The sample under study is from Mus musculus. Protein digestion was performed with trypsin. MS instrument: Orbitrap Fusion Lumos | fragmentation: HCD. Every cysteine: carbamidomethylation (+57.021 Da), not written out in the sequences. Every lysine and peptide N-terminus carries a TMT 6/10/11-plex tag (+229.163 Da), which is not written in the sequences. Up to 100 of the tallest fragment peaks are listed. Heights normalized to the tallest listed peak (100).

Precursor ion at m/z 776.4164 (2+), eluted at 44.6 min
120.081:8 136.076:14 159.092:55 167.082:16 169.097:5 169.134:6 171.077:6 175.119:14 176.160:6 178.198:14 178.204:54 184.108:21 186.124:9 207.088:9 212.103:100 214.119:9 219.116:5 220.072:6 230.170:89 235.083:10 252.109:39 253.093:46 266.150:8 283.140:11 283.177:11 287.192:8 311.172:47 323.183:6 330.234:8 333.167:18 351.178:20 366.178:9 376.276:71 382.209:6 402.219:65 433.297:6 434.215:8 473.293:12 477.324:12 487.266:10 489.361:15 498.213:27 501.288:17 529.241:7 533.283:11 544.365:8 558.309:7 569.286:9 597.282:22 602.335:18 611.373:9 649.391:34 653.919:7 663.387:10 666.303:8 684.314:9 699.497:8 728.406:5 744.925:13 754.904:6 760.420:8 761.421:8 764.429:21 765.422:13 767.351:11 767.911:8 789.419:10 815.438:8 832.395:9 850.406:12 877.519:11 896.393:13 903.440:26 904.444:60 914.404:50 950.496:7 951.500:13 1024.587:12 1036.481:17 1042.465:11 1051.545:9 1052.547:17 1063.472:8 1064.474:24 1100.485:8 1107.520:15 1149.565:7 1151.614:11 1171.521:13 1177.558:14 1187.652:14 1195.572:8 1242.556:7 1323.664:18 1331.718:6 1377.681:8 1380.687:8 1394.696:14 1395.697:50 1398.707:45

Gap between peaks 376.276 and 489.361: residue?
The peaks are 113.085 apart, matching leucine or isoleucine (L/I) with residue mass 113.084.

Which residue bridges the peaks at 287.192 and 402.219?
For a gap of 115.027, the match is aspartate (D), with residue mass 115.027.

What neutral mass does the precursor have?
Take the m/z, subtract 1.00728, multiply what remains by 2, and you get 1550.818 Da.

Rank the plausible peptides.
GDVTWDCIK (prob. 99%)

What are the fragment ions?
159.092 imm W | 230.170 intact tag | 287.192 b1 | 376.276 y1 | 402.219 b2 | 473.293 a3 | 489.361 y2 | 501.288 b3 | 602.335 b4 | 649.391 y3 | 903.440 b6 | 950.496 y5 | 1051.545 y6 | 1063.472 b7

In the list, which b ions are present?
b1, b2, b3, b4, b6 and b7.

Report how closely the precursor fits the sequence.
By calculation the m/z is 776.4157, which means an error of +0.9 ppm.

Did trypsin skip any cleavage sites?
No missed cleavages.

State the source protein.
Transmembrane protein 214 (Tmem214, Q8BM55), residues 647 to 655.